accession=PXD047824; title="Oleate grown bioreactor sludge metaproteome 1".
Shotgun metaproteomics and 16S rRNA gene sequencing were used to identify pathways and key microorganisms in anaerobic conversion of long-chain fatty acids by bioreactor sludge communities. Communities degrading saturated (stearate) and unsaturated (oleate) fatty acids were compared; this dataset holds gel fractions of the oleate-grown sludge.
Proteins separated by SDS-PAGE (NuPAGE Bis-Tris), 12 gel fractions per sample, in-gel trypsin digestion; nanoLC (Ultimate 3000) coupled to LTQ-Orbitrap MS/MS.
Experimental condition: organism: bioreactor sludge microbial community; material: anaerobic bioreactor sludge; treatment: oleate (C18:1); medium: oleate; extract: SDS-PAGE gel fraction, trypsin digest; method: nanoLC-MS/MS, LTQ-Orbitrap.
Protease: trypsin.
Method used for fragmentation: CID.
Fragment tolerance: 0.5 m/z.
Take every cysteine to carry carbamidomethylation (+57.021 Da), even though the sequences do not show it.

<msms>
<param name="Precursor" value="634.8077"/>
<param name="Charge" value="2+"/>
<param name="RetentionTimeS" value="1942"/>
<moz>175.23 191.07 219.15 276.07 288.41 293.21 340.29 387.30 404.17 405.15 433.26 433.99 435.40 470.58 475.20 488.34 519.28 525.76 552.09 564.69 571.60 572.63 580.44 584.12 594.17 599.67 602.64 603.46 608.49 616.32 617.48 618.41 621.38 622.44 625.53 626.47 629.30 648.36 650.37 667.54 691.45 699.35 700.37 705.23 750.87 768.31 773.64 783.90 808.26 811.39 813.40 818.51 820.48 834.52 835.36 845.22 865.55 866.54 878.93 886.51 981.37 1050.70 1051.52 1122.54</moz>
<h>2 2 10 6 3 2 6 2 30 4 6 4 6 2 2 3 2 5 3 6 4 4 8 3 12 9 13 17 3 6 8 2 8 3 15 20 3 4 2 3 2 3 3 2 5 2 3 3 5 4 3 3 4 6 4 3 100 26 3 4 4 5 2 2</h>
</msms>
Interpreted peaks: y1 175.23, y2 288.41, y3 435.40, y5 621.38, y7 865.55, y9 1050.70, b2 219.15, b3 276.07, b4 404.17, b6 648.36, b8 834.52, b9 981.37, y5-H2O 603.46, b4-NH3 387.30, a2 191.07, b4 isotope 405.15, y5 isotope 622.44, y7 isotope 866.54, y9 isotope 1051.52
ID: M(+15.99)AGQPFGEFLR, 99%
PTMs: oxidation on M1
Chemical formula: C57H85N15O16S
Monoisotopic mass: 1267.6019 Da
Intensity explained: 53%
Bond coverage: 7 of 10
Neutral mass: 1267.601 Da